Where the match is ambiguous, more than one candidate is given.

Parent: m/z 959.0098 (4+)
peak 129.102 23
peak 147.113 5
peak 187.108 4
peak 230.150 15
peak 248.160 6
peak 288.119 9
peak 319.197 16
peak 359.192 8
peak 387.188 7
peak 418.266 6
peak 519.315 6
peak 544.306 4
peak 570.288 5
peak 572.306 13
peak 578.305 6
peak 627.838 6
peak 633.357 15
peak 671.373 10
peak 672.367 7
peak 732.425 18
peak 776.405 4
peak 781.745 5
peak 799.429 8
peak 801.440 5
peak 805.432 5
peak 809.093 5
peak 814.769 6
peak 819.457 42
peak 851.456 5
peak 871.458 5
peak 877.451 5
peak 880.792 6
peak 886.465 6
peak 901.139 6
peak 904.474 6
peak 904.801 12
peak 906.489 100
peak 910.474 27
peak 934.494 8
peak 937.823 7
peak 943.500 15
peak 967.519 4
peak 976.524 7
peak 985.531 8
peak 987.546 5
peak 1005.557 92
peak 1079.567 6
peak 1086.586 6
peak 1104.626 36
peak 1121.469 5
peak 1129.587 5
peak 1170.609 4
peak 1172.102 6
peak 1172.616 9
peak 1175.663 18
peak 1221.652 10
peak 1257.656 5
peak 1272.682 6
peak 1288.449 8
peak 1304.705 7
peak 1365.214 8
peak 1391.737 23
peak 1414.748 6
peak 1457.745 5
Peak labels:
129.102	y(1)-H2O
147.113	y(1)
187.108	int SV
230.150	b(2)
248.160	y(2)
288.119	int SEA
319.197	y(3)
359.192	b(3)
387.188	int SVAE
418.266	y(4)
519.315	y(5)
544.306	y(11)-NH3++
572.306	b(5)
578.305	b(11)-H2O++
627.838	b(12)-H2O++
633.357	y(6)
671.373	b(6)
672.367	b(13)++
732.425	y(7)
781.745	b(22)+++
799.429	b(7)
801.440	y(8)-H2O
814.769	b(23)+++
819.457	y(8)
851.456	b(16)++
886.465	b(8)
906.489	y(9)
910.474	b(26)+++
943.500	b(27)+++
967.519	b(9)-H2O
976.524	b(28)+++
985.531	b(9)
987.546	y(10)-H2O
1005.557	y(10)
1079.567	b(20)++
1086.586	b(10)
1104.626	y(11)
1172.102	b(22)++
1172.616	y(23)-NH3++
1175.663	y(12)
1221.652	b(23)++
1272.682	b(12)
1304.705	y(13)
1365.214	b(26)++
1391.737	y(14)
1414.748	b(27)++
Suggested sequence: TKENVVQSVTSVAEKTKEQANAVSEAVVSSVNTVATK
Assignment confidence: 99%
Mods: none
Chemical formula: C161H278N46O61
Backbone bonds with an ion: 27 of 36
Source protein: Gamma-synuclein (SNCG, O76070)
Protein's organism: Homo sapiens

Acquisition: Taxon: Homo sapiens. The peptides come from proteins digested with trypsin. Dissociation method: HCD.